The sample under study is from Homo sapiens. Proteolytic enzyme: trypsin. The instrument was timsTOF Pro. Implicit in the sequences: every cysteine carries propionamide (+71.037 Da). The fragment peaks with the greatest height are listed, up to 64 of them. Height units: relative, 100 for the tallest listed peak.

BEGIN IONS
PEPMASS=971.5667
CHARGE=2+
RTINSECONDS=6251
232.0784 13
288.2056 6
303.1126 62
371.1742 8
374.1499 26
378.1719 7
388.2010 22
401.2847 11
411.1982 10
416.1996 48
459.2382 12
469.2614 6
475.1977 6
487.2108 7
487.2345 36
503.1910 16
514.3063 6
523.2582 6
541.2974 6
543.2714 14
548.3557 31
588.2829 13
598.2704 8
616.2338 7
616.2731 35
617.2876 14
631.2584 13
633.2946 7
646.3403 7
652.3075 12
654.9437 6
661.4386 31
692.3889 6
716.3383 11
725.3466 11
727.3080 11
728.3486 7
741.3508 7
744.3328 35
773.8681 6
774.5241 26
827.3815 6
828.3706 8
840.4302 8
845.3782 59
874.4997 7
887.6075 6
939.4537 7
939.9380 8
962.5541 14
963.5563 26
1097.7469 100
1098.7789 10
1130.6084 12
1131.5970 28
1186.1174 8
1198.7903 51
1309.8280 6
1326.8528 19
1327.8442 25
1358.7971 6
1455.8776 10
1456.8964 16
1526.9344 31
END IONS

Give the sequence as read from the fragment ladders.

Precursor record: m/z 971.5667 | charge 2+ | neutral mass 1941.119 Da.

Series: y; read from: C-terminus; start: water plus a proton (19.018):
y2 288.2056: +269.1878 = a gap that could be L/I + R
y3 401.2847: +113.0791 = L/I
y4 548.3557: +147.0710 = F
y5 661.4386: +113.0829 = L/I
y6 774.5241: +113.0855 = L/I
y7 887.6075: +113.0834 = L/I
y9 1097.7469: +210.1394 = a gap that could be L/I + P
y10 1198.7903: +101.0434 = T
y11 1326.8528: +128.0625 = Q
y12 1455.8776: +129.0248 = E
y13 1526.9344: +71.0568 = A
Step from the final y ion to the whole peptide (MH+): 415.19 = a stretch that the mass alone does not identify

b ladder from the N-terminus, baseline proton = 1.007:
b2 232.0784: +231.0711 = a gap that could be C(+71.04) + G
b3 303.1126: +71.0342 = A
b4 416.1996: +113.0870 = L/I
b5 487.2345: +71.0349 = A
b6 616.2731: +129.0386 = E
b7 744.3328: +128.0597 = Q
b8 845.3782: +101.0454 = T

That gives [231.0711]ALAEQT[210.1394]LLLFL[269.1878]; these steps do not settle the rest. I and L are not distinguished.

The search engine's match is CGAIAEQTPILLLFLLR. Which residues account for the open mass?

C[+71.0371]G weighs 231.068, for the gap of 231.0711.
PI weighs 210.137, for the gap of 210.1394.
LR weighs 269.185, for the gap of 269.1878.
Whole peptide: calculated 1941.112 Da, measured 1941.119.

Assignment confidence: 99%
Identified fragments: 288.2056: y2 | 401.2847: y3 | 548.3557: y4 | 661.4386: y5 | 774.5241: y6 | 887.6075: y7 | 1097.7469: y9 | 1198.7903: y10 | 1326.8528: y11 | 1455.8776: y12 | 1526.9344: y13 | 232.0784: b2 | 303.1126: b3 | 416.1996: b4 | 487.2345: b5 | 616.2731: b6 | 744.3328: b7 | 845.3782: b8 | 1309.8280: y11-NH3 | 598.2704: b6-H2O | 727.3080: b7-NH3 | 827.3815: b8-H2O | 388.2010: a4 | 459.2382: a5 | 588.2829: a6 | 716.3383: a7 | 962.5541: p-H2O++